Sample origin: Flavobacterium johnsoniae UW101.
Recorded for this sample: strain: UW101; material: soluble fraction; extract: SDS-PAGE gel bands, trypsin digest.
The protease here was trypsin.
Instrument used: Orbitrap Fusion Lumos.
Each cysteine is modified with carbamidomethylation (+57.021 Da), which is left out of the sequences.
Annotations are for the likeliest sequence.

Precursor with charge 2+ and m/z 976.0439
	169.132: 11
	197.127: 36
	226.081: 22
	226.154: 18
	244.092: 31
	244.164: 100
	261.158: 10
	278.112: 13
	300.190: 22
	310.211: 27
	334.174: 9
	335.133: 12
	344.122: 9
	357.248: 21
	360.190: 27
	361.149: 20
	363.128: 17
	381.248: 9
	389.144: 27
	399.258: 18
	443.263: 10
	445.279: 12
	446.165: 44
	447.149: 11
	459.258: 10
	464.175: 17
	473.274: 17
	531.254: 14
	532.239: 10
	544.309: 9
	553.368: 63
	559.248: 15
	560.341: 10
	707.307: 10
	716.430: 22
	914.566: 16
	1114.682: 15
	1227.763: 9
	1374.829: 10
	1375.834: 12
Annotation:
244.164  y2 +PK
357.248  y3 +I
553.368  y5 +PV
716.430  y6 +Y
914.566  y8 +VV
1114.682  y10 +SI
1227.763  y11 +L
1374.829  y12 +F
244.092  b2 +EN
464.175  b4 +YG
226.154  y2-18
226.081  b2-18
389.144  b3-18
446.165  b4-18
447.149  b4-17
559.248  b5-18
707.307  b6-17
169.132  int PV-28
197.127  int PV
261.158  int IF
278.112  int NY
300.190  int SIV
310.211  int PVI
334.174  int YGI
335.133  int NYG
360.190  int VYP
399.258  int SIVV
459.258  int VVYP
473.274  int YPVI
1375.834  y12 M+1
Peptide matches:
1. ENYGIFLSIVVYPVIPK, 0.99
Molecular formula: C96H147N19O24
Calculated mass: 1950.0866 Da
Taxon: Flavobacterium johnsoniae
Measured neutral mass: 1950.073 Da